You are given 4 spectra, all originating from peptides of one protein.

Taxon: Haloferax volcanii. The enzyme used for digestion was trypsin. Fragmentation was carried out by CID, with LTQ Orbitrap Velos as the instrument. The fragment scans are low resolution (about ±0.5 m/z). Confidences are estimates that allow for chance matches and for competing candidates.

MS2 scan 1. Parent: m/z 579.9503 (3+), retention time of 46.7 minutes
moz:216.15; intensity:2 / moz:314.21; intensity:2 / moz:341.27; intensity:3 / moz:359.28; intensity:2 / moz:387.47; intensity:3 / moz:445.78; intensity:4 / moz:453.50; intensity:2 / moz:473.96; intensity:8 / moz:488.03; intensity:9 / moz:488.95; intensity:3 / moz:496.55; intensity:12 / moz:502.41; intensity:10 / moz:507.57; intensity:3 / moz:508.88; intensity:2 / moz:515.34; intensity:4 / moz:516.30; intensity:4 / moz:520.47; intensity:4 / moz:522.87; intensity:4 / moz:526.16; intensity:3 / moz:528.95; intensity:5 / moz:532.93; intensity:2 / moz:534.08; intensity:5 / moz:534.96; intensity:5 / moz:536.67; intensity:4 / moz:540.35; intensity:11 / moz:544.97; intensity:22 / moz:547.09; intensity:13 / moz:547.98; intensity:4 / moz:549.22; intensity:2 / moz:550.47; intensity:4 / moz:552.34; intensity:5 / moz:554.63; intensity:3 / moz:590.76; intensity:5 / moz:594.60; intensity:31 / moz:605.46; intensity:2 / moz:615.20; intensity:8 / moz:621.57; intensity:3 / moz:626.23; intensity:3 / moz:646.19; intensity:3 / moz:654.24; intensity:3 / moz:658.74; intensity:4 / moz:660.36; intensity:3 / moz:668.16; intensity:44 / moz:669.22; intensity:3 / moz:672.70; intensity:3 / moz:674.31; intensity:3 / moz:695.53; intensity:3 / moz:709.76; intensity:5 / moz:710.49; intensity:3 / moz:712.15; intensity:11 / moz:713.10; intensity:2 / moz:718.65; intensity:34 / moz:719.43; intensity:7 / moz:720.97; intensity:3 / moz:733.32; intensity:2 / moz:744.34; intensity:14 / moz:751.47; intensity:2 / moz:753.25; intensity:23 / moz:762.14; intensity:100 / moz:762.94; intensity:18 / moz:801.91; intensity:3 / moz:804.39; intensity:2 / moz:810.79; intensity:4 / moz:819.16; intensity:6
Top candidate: TNSTFVISSMRDSHR [0.99]
Fragment assignments:
762.14,y13 2+
668.16,y11 2+
718.65,y12 2+
594.60,y10 2+
753.25,y13-H2O 2+ or y13-NH3 2+
544.97,y9 2+
502.41,y13-H2O 3+
488.03,y8 2+
216.15,b2

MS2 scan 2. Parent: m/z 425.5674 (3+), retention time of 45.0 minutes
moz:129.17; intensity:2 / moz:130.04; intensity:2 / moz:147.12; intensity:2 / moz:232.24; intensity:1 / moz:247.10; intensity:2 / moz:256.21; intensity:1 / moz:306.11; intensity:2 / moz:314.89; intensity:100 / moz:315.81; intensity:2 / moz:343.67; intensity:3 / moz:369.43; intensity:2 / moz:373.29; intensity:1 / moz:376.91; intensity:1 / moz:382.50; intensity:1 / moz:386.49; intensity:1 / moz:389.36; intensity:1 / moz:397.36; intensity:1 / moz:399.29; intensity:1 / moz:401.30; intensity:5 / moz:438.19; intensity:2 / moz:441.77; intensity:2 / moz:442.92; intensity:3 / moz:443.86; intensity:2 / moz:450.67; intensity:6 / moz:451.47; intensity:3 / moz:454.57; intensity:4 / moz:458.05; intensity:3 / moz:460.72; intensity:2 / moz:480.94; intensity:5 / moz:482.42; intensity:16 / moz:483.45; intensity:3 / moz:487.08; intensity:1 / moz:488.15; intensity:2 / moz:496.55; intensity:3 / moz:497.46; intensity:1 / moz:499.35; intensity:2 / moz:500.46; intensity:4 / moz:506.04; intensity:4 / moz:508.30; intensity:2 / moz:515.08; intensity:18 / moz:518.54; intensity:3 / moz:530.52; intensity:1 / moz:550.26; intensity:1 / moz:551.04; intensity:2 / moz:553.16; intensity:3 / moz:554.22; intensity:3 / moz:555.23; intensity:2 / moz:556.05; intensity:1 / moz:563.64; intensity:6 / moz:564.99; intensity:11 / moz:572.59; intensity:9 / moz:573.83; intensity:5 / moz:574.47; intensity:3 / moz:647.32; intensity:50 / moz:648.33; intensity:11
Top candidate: MDERDVRLLK [0.99]
Fragment assignments:
314.89,y5 2+
647.32,b5
515.08,y8 2+
564.99,b9 2+
648.33,b5 iso1
572.59,y9 2+
147.12,y1
508.30,b8 2+

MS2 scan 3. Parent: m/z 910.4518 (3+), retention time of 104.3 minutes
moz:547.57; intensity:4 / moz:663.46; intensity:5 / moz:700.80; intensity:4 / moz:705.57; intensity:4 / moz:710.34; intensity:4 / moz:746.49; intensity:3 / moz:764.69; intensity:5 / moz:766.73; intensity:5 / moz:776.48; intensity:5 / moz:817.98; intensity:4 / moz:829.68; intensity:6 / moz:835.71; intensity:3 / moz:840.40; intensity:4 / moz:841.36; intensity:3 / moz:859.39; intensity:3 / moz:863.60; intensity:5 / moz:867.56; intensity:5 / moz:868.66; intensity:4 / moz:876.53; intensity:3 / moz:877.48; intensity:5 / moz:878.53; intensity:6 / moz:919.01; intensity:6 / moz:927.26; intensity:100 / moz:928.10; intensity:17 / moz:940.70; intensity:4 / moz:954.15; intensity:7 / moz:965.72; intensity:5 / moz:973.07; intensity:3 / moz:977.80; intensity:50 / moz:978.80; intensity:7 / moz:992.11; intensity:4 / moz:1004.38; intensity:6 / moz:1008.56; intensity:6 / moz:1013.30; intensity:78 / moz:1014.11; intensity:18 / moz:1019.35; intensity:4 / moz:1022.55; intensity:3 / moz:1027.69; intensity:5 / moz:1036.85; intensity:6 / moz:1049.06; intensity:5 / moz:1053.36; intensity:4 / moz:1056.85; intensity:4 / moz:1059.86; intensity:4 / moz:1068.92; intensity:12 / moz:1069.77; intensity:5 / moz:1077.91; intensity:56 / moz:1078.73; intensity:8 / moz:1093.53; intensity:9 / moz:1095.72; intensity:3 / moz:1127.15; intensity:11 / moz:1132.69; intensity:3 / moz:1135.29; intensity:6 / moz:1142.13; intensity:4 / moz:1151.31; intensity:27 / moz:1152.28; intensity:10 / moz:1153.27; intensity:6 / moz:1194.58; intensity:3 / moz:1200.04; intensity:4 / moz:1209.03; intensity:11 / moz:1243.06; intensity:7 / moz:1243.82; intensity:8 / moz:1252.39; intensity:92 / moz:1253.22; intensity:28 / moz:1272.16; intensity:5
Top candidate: LISDFEATPEVERTNSTFVISSMR [0.99]
Fragment assignments:
927.26,y16 2+
1252.39,y22 2+
1013.30,y18 2+
1077.91,y19 2+
977.80,y17 2+
1151.31,y20 2+
1209.03,y21 2+
878.53,y15 2+
877.48,b8
776.48,b7

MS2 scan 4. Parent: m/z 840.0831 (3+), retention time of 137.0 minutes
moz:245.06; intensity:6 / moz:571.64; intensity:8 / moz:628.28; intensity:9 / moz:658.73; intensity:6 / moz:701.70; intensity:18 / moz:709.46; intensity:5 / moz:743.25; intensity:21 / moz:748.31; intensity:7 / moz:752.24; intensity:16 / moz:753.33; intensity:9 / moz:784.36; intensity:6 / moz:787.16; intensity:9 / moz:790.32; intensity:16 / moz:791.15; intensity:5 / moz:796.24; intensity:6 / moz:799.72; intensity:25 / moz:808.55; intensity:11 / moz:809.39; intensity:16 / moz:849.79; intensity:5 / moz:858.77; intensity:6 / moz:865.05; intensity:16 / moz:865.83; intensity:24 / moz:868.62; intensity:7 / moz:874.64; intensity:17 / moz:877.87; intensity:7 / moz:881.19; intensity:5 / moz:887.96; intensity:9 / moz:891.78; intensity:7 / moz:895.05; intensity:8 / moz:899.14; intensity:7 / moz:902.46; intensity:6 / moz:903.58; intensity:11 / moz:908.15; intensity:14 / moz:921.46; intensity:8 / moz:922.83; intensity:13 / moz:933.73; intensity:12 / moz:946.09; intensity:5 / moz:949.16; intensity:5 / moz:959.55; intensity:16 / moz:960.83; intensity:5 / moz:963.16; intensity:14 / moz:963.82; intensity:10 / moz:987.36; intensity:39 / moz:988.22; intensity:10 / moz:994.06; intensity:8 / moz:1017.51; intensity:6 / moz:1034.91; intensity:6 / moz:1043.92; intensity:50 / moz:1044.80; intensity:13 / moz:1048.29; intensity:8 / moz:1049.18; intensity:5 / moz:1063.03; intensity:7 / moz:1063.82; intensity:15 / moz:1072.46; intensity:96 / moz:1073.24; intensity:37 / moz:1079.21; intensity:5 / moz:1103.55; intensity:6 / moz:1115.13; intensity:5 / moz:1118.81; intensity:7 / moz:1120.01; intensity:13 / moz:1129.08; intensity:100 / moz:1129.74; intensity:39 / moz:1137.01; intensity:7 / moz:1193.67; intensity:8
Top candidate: DSHRALQSYTLETLLDELGIED [0.99]
Fragment assignments:
1129.08,b20 2+
1072.46,b19 2+
1043.92,b18 2+
987.36,b17 2+
799.72,b14-H2O 2+
743.25,b13-H2O 2+
701.70,b12 2+
865.05,b15 2+
752.24,b13 2+
790.32,y7
922.83,b16 2+
808.55,b7 or b14 2+
903.58,y8
791.15,y7 iso1

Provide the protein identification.
Lrp/AsnC family transcriptional regulator (FQA18_02725, A0A558GEG8).

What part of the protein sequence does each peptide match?
MDERDVRLLK (1-10), LISDFEATPEVERTNSTFVISSMR (117-140), TNSTFVISSMRDSHR (130-144), DSHRALQSYTLETLLDELGIED (141-162).

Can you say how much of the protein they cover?
Covered residues: 56/162 (35%).